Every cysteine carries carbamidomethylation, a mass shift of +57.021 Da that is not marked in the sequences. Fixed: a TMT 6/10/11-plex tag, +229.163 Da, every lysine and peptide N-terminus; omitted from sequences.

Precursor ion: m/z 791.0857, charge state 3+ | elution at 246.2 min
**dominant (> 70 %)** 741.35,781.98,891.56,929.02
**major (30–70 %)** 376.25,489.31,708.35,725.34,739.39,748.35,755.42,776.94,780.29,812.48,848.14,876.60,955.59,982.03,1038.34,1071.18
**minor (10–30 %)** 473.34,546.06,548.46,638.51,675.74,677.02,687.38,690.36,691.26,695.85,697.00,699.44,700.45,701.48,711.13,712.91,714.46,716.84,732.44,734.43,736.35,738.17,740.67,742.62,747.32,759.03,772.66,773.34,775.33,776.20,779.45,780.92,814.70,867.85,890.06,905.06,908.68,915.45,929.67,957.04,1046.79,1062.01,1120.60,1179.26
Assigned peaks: 748.35 y8, 712.91 b12^2, 776.94 b14^2, 812.48 b15^2, 848.14 b16^2, 905.06 b18^2, 955.59 b19^2, 1071.18 b21^2, 1120.60 b22^2, 739.39 b13-H2O^2, 982.03 b20-H2O^2, 876.60 b17^2 or y10
Proposed sequence: SNPAIQAAIDLTAGAAGGTACVL 60%
Neutral mass: 2370.235 Da

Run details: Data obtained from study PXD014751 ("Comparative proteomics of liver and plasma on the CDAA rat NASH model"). Sample source (organism): Rattus norvegicus. Digestion enzyme: trypsin. Fragmentation was carried out by CID, with Orbitrap Fusion Lumos as the instrument. Fragment masses are of low resolution, good to about 0.5 m/z.